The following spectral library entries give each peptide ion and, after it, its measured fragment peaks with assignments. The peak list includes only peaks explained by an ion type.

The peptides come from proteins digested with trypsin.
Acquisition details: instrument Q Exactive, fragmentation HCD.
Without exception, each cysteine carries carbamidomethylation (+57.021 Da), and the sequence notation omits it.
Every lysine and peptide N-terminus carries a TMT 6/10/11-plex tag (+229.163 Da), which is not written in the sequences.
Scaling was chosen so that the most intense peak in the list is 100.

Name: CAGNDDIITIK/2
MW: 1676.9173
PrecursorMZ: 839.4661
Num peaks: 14
230.170 100 whole tag
362.205 26 a1
376.275 52 y1
390.200 35 b1
433.242 5 a2
461.237 23 b2
489.359 9 y2
518.260 3 b3
590.406 13 y3
632.301 4 b4
747.328 13 b5
862.355 50 b6
975.437 10 b7
1088.525 9 b8
Posterior probability: 0.99

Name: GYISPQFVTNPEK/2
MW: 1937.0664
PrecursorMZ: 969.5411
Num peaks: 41
120.081 10 F immonium
136.076 5 Y immonium
198.123 2 internal PQ-CO
199.107 2 internal PE-CO
201.123 2 internal IS
219.149 2 internal FV-CO
226.118 26 internal PQ
227.102 2 internal PE
230.170 98 whole tag
247.143 4 internal FV
259.196 11 a1
287.191 53 b1
295.139 2 internal SPQ-H2O
313.150 6 internal SPQ
373.186 15 internal PQF
376.275 55 y1
422.259 63 a2
450.254 100 b2
460.218 7 internal SPQF
472.255 4 internal PQFV
505.318 5 y2
535.344 29 a3
563.338 55 b3
584.360 6 y3-H2O
602.370 73 y3
622.376 12 a4
632.360 10 b4-H2O
650.370 39 b4
699.387 2 y4-NH3
716.413 14 y4
817.461 10 y5
847.487 5 a6
875.482 19 b6
916.529 6 y6
994.552 8 a7
1022.548 9 b7
1063.598 2 y7
1093.624 2 a8
1121.619 7 b8
1222.664 2 b9
1288.710 4 y9
Posterior probability: 0.99

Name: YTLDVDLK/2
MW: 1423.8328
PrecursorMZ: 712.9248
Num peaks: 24
136.075 11 Y immonium
201.123 1 internal LD-CO
229.118 1 internal LD
230.170 100 whole tag
330.129 1 internal DVD
330.165 4 internal TLD
365.238 14 a1
376.275 31 y1
393.233 21 b1
466.286 4 y6(2+)
476.270 1 b2-H2O
489.359 31 y2
494.281 14 b2
579.369 3 a3
589.352 3 b3-H2O
604.386 8 y3
607.365 4 b3
703.453 6 y4
722.391 24 b4
818.479 3 y5
821.459 1 b5
931.562 1 y6
936.485 15 b6
1032.614 3 y7
Posterior probability: 0.99

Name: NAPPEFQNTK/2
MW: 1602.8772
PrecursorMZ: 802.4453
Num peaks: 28
120.081 3 F immonium
195.112 3 internal PP
199.107 6 internal PE-CO
227.102 13 internal PE
230.170 96 whole tag
316.217 25 a1
324.154 7 internal PPE
344.212 100 b1
376.275 35 y1
387.254 40 a2
415.249 46 b2
459.312 2 y2-H2O
471.223 2 internal PPEF
477.323 19 y2
512.301 6 b3
591.365 18 y3
595.323 8 y8(2+)
599.280 6 internal PPEFQ
701.411 3 y4-H2O
702.397 2 y4-NH3
713.325 7 internal PPEFQN
719.424 9 y4
721.370 2 b5-NH3
738.398 9 b5
866.491 11 y5
995.536 2 y6
1092.586 16 y7
1189.640 18 y8
Posterior probability: 0.99

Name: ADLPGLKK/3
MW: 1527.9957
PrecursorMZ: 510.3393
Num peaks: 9
230.170 100 whole tag
273.212 8 a1
301.207 7 b1
376.275 43 y1
416.234 52 b2
500.849 20 y5(2+)
529.318 10 b3
557.393 4 y6(2+)
1000.691 5 y5
Posterior probability: 0.90